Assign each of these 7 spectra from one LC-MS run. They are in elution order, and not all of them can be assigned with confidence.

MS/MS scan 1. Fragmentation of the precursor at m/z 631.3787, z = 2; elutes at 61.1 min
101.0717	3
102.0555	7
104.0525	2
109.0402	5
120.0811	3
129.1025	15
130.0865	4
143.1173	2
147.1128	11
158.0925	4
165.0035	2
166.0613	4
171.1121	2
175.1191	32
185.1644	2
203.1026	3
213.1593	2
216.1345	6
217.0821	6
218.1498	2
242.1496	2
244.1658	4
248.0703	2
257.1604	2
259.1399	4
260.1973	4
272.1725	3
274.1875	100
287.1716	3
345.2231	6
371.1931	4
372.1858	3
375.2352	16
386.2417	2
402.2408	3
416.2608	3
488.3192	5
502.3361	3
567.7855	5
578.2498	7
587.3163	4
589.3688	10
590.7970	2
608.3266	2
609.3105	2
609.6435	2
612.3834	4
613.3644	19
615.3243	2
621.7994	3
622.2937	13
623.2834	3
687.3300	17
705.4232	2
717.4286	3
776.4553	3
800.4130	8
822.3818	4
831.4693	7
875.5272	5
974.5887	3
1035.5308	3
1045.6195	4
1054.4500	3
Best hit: SKAVVAGTTTVVK selected as M+1 - 0.85
Mods: none
Assignments: 129.1025 is y1-H2O, 130.0865 is y1-NH3, 147.1128 is y1, 216.1345 is b2, 287.1716 is b3, 386.2417 is b4, 613.3644 is b7, 705.4232 is y7, 776.4553 is y8, 875.5272 is y9, 974.5887 is y10, 1045.6195 is y11

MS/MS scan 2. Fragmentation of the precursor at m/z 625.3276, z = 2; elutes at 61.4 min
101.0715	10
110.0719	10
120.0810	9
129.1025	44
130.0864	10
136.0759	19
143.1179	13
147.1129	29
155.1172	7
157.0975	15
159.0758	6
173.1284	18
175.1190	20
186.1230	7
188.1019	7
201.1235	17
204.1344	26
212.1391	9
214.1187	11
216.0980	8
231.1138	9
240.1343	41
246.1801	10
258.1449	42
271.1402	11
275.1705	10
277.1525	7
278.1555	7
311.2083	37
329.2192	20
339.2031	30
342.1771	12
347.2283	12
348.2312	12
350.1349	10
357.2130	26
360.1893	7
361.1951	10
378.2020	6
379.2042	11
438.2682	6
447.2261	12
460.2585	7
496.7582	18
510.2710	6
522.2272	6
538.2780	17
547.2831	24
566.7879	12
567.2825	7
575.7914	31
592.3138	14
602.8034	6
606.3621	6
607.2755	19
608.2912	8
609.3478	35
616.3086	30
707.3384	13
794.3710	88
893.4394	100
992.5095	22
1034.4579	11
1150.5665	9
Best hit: VGTVVSDK(cam)MEK - 0.45; VGTVVSDKM(cam)EK - 0.20; VGTVVSDKME(cam)K - 0.15
The fragments leave the site open.
Assignments for the first candidate: 129.1025 is a2, 130.0864 is y1-NH3, 147.1129 is y1, 157.0975 is b2, 159.0758 is int GT, 173.1284 is int TV-CO, 201.1235 is int TV, 240.1343 is b3-H2O, 258.1449 is b3, 329.2192 is a4, 339.2031 is b4-H2O, 357.2130 is b4, 438.2682 is b5-H2O, 447.2261 is y7^2, 496.7582 is y8^2, 538.2780 is y9-H2O^2, 547.2831 is y9^2, 566.7879 is y10-H2O^2, 567.2825 is y10-NH3^2, 575.7914 is y10^2, 592.3138 is y4, 707.3384 is y5, 794.3710 is y6, 893.4394 is y7, 992.5095 is y8, 1150.5665 is y10

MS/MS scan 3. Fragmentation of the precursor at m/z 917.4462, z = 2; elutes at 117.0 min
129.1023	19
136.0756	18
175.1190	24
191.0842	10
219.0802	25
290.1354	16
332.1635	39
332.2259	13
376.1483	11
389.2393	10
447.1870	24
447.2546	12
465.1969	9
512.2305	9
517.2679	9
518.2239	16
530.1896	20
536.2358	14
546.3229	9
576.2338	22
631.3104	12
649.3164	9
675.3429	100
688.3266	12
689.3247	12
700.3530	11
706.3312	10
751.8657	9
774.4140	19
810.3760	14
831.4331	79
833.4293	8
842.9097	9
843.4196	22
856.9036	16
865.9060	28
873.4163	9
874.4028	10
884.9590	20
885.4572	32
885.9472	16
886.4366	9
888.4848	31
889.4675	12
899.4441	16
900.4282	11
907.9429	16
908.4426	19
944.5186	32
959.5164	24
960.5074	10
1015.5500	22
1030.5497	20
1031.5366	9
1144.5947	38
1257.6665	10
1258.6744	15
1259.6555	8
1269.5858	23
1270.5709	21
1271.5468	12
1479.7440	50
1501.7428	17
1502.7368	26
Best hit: M(ox)AIDEINAAGGVEVDGKK selected as M+1 - 0.50; M(ox)AIDEIN(deam)AAGGVEVDGKK - 0.20
Either deamidation, or the instrument picked a heavier isotope.
Assignments for the first candidate: 129.1023 is y1-H2O, 191.0842 is a2, 219.0802 is b2, 332.1635 is b3, 332.2259 is y3, 447.1870 is b4, 447.2546 is y4, 512.2305 is b5-CH4SO, 546.3229 is y5, 576.2338 is b5, 689.3247 is b6, 874.4028 is b8, 884.9590 is precursor-CH4SO^2, 885.4572 is precursor-CH4SO^2 iso1, 888.4848 is y9, 907.9429 is precursor-H2O^2, 908.4426 is precursor-NH3^2, 959.5164 is y10, 1030.5497 is y11, 1144.5947 is y12, 1257.6665 is y13, 1258.6744 is y13 iso1, 1269.5858 is b13-H2O, 1270.5709 is b13-NH3, 1501.7428 is y15, 1502.7368 is y15 iso1

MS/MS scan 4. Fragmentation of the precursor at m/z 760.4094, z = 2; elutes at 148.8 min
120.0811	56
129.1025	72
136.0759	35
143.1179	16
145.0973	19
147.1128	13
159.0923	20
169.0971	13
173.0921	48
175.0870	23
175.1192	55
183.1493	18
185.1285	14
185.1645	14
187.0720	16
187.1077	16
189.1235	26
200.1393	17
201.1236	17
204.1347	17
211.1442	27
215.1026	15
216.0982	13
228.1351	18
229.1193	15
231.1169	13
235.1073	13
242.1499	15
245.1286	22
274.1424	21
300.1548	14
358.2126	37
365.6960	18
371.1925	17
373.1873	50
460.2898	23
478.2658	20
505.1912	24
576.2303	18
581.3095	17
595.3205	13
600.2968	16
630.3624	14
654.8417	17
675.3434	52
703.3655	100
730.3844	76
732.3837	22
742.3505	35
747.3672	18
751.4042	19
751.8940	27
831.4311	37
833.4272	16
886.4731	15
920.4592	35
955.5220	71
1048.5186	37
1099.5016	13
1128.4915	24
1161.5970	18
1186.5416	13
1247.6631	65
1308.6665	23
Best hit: IPFLQSTHSFSVR selected as M+1 - 0.99
Mods: none
Assignments: 120.0811 is Imm-F, 175.1192 is y1, 183.1493 is a2, 211.1442 is b2, 358.2126 is b3, 581.3095 is y10^2, 595.3205 is y5, 654.8417 is y11^2, 703.3655 is y12^2, 732.3837 is y6, 833.4272 is y7, 920.4592 is y8, 1048.5186 is y9, 1161.5970 is y10, 1308.6665 is y11

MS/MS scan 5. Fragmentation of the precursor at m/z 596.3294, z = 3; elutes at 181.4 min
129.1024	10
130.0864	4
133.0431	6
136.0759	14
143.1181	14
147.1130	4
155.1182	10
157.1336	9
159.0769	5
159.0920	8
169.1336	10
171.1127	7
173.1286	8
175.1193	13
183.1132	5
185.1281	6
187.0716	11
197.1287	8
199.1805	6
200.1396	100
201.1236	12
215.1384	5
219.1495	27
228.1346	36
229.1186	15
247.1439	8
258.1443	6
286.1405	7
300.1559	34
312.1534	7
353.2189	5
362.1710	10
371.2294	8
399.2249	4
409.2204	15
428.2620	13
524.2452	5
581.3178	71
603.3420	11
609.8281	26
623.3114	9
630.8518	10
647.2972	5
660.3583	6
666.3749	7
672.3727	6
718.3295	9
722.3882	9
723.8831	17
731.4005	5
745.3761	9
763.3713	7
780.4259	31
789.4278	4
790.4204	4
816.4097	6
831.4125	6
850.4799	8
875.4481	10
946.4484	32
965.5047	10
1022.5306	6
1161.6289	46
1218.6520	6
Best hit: (cam)-GLIDAVPVDKVVDFSR - 0.65
Assignments: 143.1181 is int AV-CO, 159.0769 is int DA-CO, 169.1336 is int VP-CO, 171.1127 is int AV, 175.1193 is y1, 187.0716 is int DA, 197.1287 is int VP, 200.1396 is a2, 201.1236 is int ID-CO, 228.1346 is b2, 229.1186 is int ID, 286.1405 is int DAV, 300.1559 is int IDA, 312.1534 is int PVD, 362.1710 is int VDF, 399.2249 is int IDAV, 409.2204 is y3, 524.2452 is y4, 581.3178 is y10^2, 623.3114 is y5, 630.8518 is y11^2, 666.3749 is y12^2, 722.3882 is y6, 723.8831 is y13^2, 780.4259 is y14^2, 850.4799 is y7, 965.5047 is y8, 1161.6289 is y10

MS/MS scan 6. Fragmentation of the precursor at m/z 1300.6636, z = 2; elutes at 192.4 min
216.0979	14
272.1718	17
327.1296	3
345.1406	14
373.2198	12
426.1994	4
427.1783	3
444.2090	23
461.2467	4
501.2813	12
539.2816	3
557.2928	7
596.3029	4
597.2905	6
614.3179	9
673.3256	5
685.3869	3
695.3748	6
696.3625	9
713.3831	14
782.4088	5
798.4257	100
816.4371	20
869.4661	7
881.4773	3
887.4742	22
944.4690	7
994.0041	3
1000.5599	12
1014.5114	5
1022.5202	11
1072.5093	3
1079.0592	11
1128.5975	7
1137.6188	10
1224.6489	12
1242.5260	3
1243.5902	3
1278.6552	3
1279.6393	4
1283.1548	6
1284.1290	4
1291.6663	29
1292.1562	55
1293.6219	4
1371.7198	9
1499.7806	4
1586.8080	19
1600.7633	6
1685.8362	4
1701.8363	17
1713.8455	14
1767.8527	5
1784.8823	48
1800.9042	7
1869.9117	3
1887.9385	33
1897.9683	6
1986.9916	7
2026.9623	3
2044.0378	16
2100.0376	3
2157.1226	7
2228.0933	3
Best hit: NTEVLGVSVDSQFSHLAW(ox)IQTPR - 0.75
Assignments: 216.0979 is b2, 272.1718 is y2, 327.1296 is b3-H2O, 345.1406 is b3, 373.2198 is y3, 426.1994 is b4-H2O, 427.1783 is b4-NH3, 444.2090 is b4, 501.2813 is y4, 539.2816 is b5-H2O, 557.2928 is b5, 596.3029 is b6-H2O, 597.2905 is b6-NH3, 614.3179 is b6, 685.3869 is a7, 695.3748 is b7-H2O, 696.3625 is b7-NH3, 713.3831 is b7, 782.4088 is b8-H2O, 798.4257 is y6-H2O, 816.4371 is y6, 869.4661 is y7-H2O, 881.4773 is b9-H2O, 887.4742 is y7, 944.4690 is y16^2, 994.0041 is y17^2, 1000.5599 is y8, 1014.5114 is b10, 1022.5202 is y18^2, 1079.0592 is y19^2, 1128.5975 is y20^2, 1137.6188 is y9, 1224.6489 is y10, 1291.6663 is precursor-H2O^2, 1292.1562 is precursor-NH3^2, 1371.7198 is y11, 1499.7806 is y12, 1586.8080 is y13, 1600.7633 is b15, 1701.8363 is y14, 1713.8455 is b16, 1767.8527 is b17-NH3, 1784.8823 is b17, 1800.9042 is y15, 1869.9117 is y16-H2O, 1887.9385 is y16, 2044.0378 is y18, 2100.0376 is b19, 2157.1226 is y19, 2228.0933 is b20

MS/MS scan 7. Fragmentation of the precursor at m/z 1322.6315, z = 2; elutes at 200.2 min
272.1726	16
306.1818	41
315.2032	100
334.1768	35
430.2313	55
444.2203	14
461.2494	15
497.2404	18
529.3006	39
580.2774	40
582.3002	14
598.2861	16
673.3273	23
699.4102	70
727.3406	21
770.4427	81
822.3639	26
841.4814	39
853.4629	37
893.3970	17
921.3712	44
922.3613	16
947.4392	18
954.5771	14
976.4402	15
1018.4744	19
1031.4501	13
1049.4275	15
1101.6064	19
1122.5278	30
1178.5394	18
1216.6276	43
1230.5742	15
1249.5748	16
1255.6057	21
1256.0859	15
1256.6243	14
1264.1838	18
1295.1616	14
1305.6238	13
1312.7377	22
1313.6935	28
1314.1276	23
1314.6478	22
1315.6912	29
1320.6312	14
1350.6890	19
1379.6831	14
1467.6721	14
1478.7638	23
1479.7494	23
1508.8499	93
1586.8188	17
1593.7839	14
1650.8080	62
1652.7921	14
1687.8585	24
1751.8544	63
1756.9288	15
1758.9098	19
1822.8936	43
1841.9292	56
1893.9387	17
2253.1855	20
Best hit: AISEGYNAATGDYVDM(diox)LAAGIVDPAK - 0.35
Assignments: 315.2032 is y3, 430.2313 is y4, 529.3006 is y5, 699.4102 is y7, 770.4427 is y8, 841.4814 is y9, 954.5771 is y10, 1122.5278 is y22^2, 1178.5394 is y23-NH3^2, 1230.5742 is y24^2, 1313.6935 is y13-H2O, 1314.1276 is precursor-NH3^2, 1314.6478 is y13-NH3

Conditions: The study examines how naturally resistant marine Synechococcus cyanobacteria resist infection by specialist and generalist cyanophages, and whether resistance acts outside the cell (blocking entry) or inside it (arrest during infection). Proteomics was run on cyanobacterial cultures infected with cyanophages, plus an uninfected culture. Sample conditions: organism: Synechococcus; treatment: cyanophage infection. Proteins were digested with trypsin. MS/MS on Q Exactive, fragmentation by HCD.